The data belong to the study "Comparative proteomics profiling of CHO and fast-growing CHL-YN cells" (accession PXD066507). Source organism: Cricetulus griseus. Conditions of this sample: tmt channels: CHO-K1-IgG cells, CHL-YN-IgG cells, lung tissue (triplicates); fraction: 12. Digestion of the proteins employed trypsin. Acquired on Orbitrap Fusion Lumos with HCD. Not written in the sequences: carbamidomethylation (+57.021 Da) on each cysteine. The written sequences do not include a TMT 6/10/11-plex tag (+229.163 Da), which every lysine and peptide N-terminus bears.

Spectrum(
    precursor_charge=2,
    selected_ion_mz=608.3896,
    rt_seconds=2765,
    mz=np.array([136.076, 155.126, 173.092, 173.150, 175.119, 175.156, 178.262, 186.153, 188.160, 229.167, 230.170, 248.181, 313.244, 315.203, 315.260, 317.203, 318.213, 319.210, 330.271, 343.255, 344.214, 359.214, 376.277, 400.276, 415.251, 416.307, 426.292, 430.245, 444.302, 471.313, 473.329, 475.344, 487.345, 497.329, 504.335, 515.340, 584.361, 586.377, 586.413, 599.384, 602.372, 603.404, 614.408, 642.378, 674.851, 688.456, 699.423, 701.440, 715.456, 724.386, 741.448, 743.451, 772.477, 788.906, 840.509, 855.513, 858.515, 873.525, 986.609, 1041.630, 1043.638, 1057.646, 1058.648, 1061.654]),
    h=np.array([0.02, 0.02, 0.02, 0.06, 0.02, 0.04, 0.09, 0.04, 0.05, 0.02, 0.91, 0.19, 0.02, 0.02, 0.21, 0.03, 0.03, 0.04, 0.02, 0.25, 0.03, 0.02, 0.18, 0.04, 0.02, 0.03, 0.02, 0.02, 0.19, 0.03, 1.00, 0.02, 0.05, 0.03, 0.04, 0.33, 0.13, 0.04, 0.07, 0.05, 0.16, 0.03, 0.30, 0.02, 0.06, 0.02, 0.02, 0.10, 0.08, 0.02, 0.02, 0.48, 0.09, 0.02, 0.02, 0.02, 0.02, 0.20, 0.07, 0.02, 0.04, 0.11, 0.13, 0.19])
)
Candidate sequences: {"LTAVEPK": "99%"}
PTMs: only the fixed ones
Formula: C50[13C]8H100N10[15N]2O15
Monoisotopic mass: 1214.7640 Da
Cleavages seen: 6 of 6
Neutral mass: 1214.765 Da
Fragment matches:
ion	m/z
y(1)	376.28
y(2)	473.33
y(3)	602.37
y(4)	701.44
y(5)	772.48
y(6)	873.53
b(1)	343.26
b(2)	444.30
b(3)	515.34
b(4)	614.41
b(5)	743.45
b(6)	840.51
y(3)-H2O	584.36
y(6)-H2O	855.51
b(2)-H2O	426.29
b(3)-H2O	497.33
a(1)	315.26
a(2)	416.31
a(3)	487.35
a(4)	586.41
a(5)	715.46
prec-H2O^2	599.38
int(TA)	173.09
whole tag	230.17